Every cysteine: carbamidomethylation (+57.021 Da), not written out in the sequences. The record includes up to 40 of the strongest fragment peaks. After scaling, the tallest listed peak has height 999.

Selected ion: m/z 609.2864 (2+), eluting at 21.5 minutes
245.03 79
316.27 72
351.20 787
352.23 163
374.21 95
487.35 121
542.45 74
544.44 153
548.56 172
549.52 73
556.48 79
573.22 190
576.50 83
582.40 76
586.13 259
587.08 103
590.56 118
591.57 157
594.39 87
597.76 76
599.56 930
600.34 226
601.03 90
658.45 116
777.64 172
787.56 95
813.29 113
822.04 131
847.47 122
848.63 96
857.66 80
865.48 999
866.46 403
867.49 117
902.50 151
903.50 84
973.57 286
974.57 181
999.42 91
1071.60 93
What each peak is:
* 245.03 = b2
* 316.27 = b3
* 374.21 = y3
* 487.35 = y4
* 544.44 = y5
* 658.45 = y6
* 787.56 = y7
* 902.50 = y8
* 903.50 = y8 isotope
* 973.57 = y9
* 974.57 = y9 isotope
* 1071.60 = b10
Sequence: DQ[Deamidated]ADENGIQVK
P(correct): 98%
PTMs: deamidation on Q2 | Elemental formula: C49H80N14O22 | Calculated mass: 1216.5572 Da | Mass error: +0.9 ppm | Intensity explained: 20% | Protein's organism: Bacillus subtilis | Observed mass: 1216.558 Da

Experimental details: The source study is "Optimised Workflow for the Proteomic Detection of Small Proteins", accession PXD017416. Source organism: Bacillus subtilis subsp. subtilis str. 168. Sample conditions: strain: 168 trp+; material: cells (intracellular proteins); extract: Lys-C digest; method: LTQ Orbitrap Elite, CID. Fragmentation: CID. Fragments were measured at unit resolution, so match them within 0.5 m/z.